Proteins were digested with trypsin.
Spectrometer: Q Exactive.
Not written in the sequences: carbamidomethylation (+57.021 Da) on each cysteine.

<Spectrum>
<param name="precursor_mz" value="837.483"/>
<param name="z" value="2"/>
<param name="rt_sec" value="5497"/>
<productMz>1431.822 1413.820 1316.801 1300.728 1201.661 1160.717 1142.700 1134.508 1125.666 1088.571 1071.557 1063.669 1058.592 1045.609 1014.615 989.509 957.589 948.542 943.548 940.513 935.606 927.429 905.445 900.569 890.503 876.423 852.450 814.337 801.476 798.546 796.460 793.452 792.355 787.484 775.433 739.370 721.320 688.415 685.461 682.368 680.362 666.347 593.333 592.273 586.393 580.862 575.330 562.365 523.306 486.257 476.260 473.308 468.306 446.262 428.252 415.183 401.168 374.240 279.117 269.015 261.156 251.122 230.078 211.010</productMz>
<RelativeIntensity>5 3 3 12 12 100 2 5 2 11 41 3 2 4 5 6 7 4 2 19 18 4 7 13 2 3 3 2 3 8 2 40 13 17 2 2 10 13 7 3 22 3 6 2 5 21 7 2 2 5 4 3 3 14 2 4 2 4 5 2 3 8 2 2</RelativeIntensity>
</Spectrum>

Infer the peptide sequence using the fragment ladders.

In neutral form, the 2+ precursor at m/z 837.483 has a mass of 1672.951 Da.

y ladder, read from the C-terminal end, beginning with water plus a proton (19.018):
y? 261.156: +242.138 = a gap, perhaps E + L/I, or K + N
y? 374.240: +113.084 = L/I
y? 473.308: +99.068 = V
y? 586.393: +113.085 = L/I
y? 685.461: +99.068 = V
y? 798.546: +113.085 = L/I
y? 935.606: +137.060 = H
y? 1063.669: +128.063 = Q
y? 1160.717: +97.048 = P
y? 1316.801: +156.084 = a gap, perhaps R, or G + V
Going from the last y ion to the whole peptide (MH+): 357.16 = unidentified residues

Take a proton (1.007) as the start and read the b series from the N-terminus:
b? 415.183: +414.176 = unidentified residues
b? 739.370: +324.187 = unidentified residues
b? 876.423: +137.053 = H
b? 989.509: +113.086 = L/I
b? 1088.571: +99.062 = V
b? 1201.661: +113.090 = L/I
b? 1300.728: +99.067 = V
b? 1413.820: +113.092 = L/I
Gap between the last b ion and the whole peptide (MH+, less water): 242.13 = a gap, perhaps E + L/I, or K + N

Joining the ladders at b 415.183 and y 1316.801: 57.02 = G
Joining the ladders at b 415.183 and y 1160.717: 99.07 = V

Reading, N- to C-terminus: [gap 357.16]GVPQHLVLVL[gap 242.138] (unresolved stretches are given as masses). Each L may be isoleucine.

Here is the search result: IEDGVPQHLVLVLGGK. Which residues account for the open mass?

357.16 = IED (calculated 357.154)
242.138 = GGK (calculated 242.138)
Calculated mass 1672.951 Da; observed 1672.951 Da.

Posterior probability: 99%
Peak annotations: y11 at 1160.717, b10-NH3 at 1071.557, y11++ at 580.862, y9 at 935.606, internal-PQHLVL at 688.415, b12 at 1300.728, b11 at 1201.661, b10 at 1088.571, y8 at 798.546, internal-PQHLV at 575.330, y7 at 685.461, b9 at 989.509, y6 at 586.393, b9-H2O++ at 486.257, internal-PQHL at 476.260, b4 at 415.183, y4 at 374.240, y13 at 1316.801, y10 at 1063.669, y3 at 261.156, b13 at 1413.820, y9++ at 468.306, b8 at 876.423, y5 at 473.308, internal-EDGV at 401.168, b7 at 739.370